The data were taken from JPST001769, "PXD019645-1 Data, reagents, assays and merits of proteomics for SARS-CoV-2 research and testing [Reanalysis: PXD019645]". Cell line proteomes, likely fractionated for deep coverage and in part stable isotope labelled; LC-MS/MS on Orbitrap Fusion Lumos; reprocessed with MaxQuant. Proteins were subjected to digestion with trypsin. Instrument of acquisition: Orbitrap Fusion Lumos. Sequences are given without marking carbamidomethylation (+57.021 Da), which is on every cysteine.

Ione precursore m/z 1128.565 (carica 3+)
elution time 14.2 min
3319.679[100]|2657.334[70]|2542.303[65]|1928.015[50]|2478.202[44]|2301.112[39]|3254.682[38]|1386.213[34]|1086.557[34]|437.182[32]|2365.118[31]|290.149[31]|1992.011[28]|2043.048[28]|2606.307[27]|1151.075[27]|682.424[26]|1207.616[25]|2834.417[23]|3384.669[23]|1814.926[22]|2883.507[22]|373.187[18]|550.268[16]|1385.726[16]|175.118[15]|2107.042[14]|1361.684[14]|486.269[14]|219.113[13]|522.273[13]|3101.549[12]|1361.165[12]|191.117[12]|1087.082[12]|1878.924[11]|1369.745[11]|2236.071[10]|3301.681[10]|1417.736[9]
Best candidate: AFAM[Oxidation]IIDKLEEDISSSM[Oxidation]TNSTAASRPPVTLR - high, 99%
Chemical formula: C143H239N39O51S2
Bond coverage: 15 of 30
Neutral mass: 3382.673 Da
Ion assignments: 2657.334: y25-CH4SO; 2542.303: y24-CH4SO; 1928.015: y19-CH4SO; 2478.202: y23; 2301.112: y22-CH4SO; 437.182: b4; 2365.118: y22; 290.149: b3; 1992.011: y19; 2043.048: y20-CH4SO; 2606.307: y24; 682.424: y6; 2834.417: y26; 1814.926: y18-CH4SO; 2883.507: y27-CH4SO; 373.187: b4-CH4SO; 550.268: b5; 175.118: y1; 2107.042: y20; 486.269: b5-CH4SO; 219.113: b2; 522.273: a5; 1361.165: y25++; 191.117: a2; 1878.924: y18; 1369.745: y13; 2236.071: y21